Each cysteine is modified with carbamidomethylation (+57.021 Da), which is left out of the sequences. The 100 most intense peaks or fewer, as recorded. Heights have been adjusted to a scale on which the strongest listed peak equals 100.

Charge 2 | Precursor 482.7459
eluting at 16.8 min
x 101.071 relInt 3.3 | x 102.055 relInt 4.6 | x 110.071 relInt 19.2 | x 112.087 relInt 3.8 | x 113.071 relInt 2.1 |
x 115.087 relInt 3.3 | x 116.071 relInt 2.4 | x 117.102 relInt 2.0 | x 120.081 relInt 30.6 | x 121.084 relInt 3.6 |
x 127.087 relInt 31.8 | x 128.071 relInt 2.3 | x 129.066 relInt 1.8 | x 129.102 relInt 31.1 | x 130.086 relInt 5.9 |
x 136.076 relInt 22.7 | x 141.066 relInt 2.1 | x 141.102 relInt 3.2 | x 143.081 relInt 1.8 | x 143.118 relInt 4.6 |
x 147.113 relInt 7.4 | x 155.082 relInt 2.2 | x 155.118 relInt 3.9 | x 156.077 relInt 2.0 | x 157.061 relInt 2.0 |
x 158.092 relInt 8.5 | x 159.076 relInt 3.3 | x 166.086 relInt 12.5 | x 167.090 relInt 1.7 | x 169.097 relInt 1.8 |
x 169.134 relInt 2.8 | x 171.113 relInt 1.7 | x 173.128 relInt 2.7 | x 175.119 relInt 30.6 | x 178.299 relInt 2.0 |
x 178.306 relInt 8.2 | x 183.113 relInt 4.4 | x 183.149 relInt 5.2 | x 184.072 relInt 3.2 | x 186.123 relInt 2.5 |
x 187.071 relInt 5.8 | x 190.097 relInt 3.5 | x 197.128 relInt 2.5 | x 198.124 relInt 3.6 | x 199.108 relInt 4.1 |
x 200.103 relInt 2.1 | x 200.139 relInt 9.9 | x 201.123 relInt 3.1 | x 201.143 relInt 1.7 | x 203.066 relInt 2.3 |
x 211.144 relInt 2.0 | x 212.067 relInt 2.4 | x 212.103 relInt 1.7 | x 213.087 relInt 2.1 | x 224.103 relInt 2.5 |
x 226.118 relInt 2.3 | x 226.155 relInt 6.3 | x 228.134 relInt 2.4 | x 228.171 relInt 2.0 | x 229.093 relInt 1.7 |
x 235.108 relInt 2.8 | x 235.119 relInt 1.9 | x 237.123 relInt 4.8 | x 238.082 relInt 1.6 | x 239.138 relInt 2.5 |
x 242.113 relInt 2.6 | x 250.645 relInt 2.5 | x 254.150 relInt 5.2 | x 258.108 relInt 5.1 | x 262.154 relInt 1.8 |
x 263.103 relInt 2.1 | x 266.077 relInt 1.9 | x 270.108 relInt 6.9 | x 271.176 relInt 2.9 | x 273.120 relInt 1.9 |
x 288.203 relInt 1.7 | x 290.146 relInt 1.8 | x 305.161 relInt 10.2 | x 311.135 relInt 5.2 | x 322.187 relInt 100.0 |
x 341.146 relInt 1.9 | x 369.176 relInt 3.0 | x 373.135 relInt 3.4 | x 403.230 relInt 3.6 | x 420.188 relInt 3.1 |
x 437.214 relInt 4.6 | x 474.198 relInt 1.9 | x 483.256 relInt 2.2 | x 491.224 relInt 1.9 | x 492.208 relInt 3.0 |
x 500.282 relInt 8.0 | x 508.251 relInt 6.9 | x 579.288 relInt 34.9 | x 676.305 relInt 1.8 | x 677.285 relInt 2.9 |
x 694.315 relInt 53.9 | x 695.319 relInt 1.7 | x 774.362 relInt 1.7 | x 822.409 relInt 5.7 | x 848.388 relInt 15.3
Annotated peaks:
Imm-R-NH3: 112.09
a1: 115.09
Imm-F: 120.08
Imm-F iso1: 121.08
b1: 143.08
y1-NH3: 158.09
int(DA-CO): 159.08
y1: 175.12
int(DA): 187.07
int(DF-CO): 235.11
b2-NH3: 254.15
int(DAA): 258.11
int(DF): 263.10
b2: 271.18
y5^2: 290.15
y2-NH3: 305.16
y2: 322.19
b3-NH3: 369.18
int(DAAD): 373.14
y3-NH3: 420.19
y3: 437.21
y4-NH3: 491.22
y4: 508.25
y5: 579.29
y6-H2O: 676.31
y6-NH3: 677.29
y6: 694.32
y6 iso1: 695.32
y7: 822.41
Putative peptide: [Carbamyl]-VKDAADFR, 0.45 or VK[Carbamyl]DAADFR, 0.45
Source protein: Calponin-homology (CH) domain-containing protein (O3P69_012876, A0AAW0TUK1)
Precursor neutral mass: 963.477 Da

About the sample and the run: Origin (species): Scylla paramamosain. Digestion enzyme: trypsin. The spectra come from Orbitrap Fusion Lumos, and fragmentation was by HCD.